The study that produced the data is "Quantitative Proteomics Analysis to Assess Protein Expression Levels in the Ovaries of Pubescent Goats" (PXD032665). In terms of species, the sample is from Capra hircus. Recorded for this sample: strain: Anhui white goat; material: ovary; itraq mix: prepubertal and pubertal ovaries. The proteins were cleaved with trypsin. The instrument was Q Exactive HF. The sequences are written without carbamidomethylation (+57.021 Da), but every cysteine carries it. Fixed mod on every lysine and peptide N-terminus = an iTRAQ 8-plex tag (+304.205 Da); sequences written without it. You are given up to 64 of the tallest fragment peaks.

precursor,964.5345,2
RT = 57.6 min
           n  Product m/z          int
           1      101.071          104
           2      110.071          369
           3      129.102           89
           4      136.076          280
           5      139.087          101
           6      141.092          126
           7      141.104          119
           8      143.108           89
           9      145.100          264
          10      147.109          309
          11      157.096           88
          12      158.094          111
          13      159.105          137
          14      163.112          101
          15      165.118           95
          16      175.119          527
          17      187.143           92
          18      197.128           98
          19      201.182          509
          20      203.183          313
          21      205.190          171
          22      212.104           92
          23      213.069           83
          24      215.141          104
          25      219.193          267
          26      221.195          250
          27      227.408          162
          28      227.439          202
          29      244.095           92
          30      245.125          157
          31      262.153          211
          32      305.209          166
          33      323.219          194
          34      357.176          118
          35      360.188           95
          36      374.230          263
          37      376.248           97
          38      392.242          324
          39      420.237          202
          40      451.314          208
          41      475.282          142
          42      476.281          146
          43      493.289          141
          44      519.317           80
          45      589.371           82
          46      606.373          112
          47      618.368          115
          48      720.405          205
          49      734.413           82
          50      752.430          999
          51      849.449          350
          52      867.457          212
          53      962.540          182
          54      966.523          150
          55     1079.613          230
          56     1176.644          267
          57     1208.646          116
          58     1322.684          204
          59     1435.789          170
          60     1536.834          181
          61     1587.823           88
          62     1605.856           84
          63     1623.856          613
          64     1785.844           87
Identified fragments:
y1	175.12
y2	262.15
y4	476.28
y5	589.37
y6	752.43
y7	867.46
y8	966.52
y9	1079.61
y10	1208.65
y11	1322.68
y12	1435.79
y13	1536.83
b1	392.24
b2	493.29
b3	606.37
b5	849.45
b6	962.54
b8	1176.64
y1-17	158.09
y2-17	245.13
y6-18	734.41
b2-18	475.28
internal LNE	357.18
imm Y	136.08
intact tag	305.21
Assignment: STLNELVDYITISR (0.99)
PTMs: only the fixed ones | Formula: C78[13C]7H142N21[15N]O28 | Calculated monoisotopic mass: 1927.0569 Da | Precursor error: -1.3 ppm | Intensity explained: 46% | Backbone bonds with an ion: 12 of 13 | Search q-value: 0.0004 | Protein match: Serine/threonine-protein phosphatase 2A 56 kDa regulatory subunit (PPP2R5E, A0A452G2S7) | Measured neutral mass: 1927.054 Da